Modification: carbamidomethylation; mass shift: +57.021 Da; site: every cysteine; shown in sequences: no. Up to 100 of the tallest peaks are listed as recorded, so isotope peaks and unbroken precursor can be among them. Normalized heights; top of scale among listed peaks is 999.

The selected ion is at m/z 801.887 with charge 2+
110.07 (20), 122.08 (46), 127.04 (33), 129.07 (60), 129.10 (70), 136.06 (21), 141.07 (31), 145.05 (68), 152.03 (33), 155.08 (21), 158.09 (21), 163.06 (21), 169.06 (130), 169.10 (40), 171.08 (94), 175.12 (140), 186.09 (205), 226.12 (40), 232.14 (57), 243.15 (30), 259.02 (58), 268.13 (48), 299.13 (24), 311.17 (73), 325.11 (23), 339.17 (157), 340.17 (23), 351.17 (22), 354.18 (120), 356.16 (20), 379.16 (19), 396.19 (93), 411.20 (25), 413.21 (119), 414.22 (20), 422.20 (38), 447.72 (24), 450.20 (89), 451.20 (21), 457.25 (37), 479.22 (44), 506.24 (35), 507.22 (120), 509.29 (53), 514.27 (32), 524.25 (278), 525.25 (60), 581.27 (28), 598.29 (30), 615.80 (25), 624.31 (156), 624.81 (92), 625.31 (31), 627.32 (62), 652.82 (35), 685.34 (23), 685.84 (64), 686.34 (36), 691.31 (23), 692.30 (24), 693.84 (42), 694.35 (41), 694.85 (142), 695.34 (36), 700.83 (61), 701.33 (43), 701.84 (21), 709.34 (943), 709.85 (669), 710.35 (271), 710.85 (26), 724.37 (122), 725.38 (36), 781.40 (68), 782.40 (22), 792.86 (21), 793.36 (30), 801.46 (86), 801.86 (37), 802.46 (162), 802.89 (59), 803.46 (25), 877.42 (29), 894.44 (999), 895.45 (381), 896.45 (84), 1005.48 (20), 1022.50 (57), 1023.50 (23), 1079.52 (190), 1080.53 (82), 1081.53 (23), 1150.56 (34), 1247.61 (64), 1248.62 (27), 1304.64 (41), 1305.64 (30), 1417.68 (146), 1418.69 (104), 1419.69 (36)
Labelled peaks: int(AG) = 129.07; int(GP) = 155.08; a(2) = 158.09; b(2)-17 = 169.06; int(PA) = 169.10; int(P(+15.99)G) = 171.08; y(1) = 175.12; b(2) = 186.09; int(PQ) = 226.12; y(2) = 232.14; int(P(+15.99)GP) = 268.13; b(3) = 299.13; int(P(+15.99)GPA) = 339.17; int(P(+15.99)GPA) isotope = 340.17; int(PAGQ) = 354.18; b(4) = 356.16; int(QP(+15.99)GP) = 396.19; y(9)^2+ = 447.72; y(4) = 457.25; b(6)-18 = 506.24; b(6)-17 = 507.22; y(5) = 514.27; b(6) = 524.25; b(6) isotope = 525.25; b(7) = 581.27; y(13)-17^2+ = 615.80; y(13)^2+ = 624.31; y(13)^2+ isotope = 624.81; y(13)^2+ 2nd isotope = 625.31; y(6) = 627.32; y(14)^2+ = 652.82; b(8)-18 = 691.31; b(8)-17 = 692.30; y(15)-17^2+ = 700.83; y(15)-17^2+ isotope = 701.33; y(15)-17^2+ 2nd isotope = 701.84; y(15)^2+ = 709.34; y(15)^2+ isotope = 709.85; y(15)^2+ 2nd isotope = 710.35; y(15)^2+ 3rd isotope = 710.85; y(7) = 724.37; y(7) isotope = 725.38; y(8) = 781.40; y(8) isotope = 782.40; y(9)-17 = 877.42; y(9) = 894.44; y(9) isotope = 895.45; y(9) 2nd isotope = 896.45; y(10)-17 = 1005.48; y(10) = 1022.50; y(10) isotope = 1023.50; y(11) = 1079.52; y(11) isotope = 1080.53; y(11) 2nd isotope = 1081.53; y(12) = 1150.56; y(13) = 1247.61; y(13) isotope = 1248.62; y(14) = 1304.64; y(14) isotope = 1305.64; y(15) = 1417.68; y(15) isotope = 1418.69; y(15) 2nd isotope = 1419.69
Possible sequences:
#1 GQP(+15.99)GPAGQP(+15.99)GPP(+15.99)GPQGR	90%
Share of listed intensity explained: 79%
Bonds covered: 14 of 16

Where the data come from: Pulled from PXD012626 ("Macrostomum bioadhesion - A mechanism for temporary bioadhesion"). Sample species: Macrostomum lignano. The sample: strain: DV1. The protease used was trypsin. Fragment spectra were generated by HCD and measured on Q Exactive.